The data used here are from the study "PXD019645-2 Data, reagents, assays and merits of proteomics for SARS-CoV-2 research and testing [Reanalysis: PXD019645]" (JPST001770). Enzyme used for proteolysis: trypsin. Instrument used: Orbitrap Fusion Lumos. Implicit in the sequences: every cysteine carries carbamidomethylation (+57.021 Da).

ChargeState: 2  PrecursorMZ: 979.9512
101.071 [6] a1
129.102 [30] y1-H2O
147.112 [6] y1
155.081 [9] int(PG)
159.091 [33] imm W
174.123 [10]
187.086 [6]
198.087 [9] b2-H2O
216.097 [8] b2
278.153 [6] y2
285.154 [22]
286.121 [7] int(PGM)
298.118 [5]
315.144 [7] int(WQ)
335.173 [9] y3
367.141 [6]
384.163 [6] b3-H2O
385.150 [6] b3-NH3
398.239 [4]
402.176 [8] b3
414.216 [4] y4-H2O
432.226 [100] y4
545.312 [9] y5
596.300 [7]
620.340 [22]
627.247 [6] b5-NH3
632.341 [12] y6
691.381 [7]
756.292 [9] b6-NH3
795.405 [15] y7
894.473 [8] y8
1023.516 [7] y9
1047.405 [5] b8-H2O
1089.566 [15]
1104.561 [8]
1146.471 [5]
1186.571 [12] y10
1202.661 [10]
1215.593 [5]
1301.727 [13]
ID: QSWQNEYEVYSLPGMK - very high, 99%
Modifications: none
Precursor error: -0.1 ppm
Explained intensity: 70%